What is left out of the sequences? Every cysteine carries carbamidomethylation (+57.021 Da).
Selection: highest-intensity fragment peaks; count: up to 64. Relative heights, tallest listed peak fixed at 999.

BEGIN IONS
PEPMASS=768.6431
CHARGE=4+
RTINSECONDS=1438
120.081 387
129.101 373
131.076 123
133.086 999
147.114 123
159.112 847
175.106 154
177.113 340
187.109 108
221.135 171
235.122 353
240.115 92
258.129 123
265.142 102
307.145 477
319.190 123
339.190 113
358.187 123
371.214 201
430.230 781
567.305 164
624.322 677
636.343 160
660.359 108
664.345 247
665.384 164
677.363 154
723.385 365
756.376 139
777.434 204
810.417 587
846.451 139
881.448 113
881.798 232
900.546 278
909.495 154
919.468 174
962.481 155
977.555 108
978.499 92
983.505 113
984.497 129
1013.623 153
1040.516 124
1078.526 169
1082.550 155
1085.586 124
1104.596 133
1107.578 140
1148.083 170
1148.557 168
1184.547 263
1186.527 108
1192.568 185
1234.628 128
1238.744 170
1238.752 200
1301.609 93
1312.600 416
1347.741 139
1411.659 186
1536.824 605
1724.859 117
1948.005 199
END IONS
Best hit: SVKDPHLSLEQLGQKVQCDVSVGFICK, 0.99
PTMs: only the fixed ones
Mass error: -4.8 ppm
Share of listed intensity explained: 56%
Cleavages seen: 18 of 26
Residues the ladder does not order: S1-V2, K3-D4, P5-H6, S8-L9, G13-K15, C18-D19, F24-I25
Annotation: {"immonium F": 120.081, "y1-H2O": 129.101, "y1": 147.114, "a2": 159.112, "b2": 187.109, "int. PH": 235.122, "y2": 307.145, "b4": 430.230, "y4": 567.305, "y5": 624.322, "b6": 664.345, "int. PHLSLE": 677.363, "y6": 723.385, "b7": 777.434, "y7": 810.417, "b8-H2O": 846.451, "y23+++": 881.448, "y8": 909.495, "y16++": 919.468, "y25+++": 962.481, "b9": 977.555, "y17++": 983.505, "y20++": 1148.083, "y10": 1184.547, "b11": 1234.628, "y11": 1312.600, "b12": 1347.741, "y12": 1411.659, "y15": 1724.859, "y17-H2O": 1948.005}

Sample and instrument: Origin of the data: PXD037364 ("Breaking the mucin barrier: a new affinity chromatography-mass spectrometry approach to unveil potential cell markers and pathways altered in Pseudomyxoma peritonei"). Organisms in this study: Homo sapiens and Trypanosoma cruzi cruzi. Digestion of the proteins employed trypsin. MS instrument: TripleTOF 6600.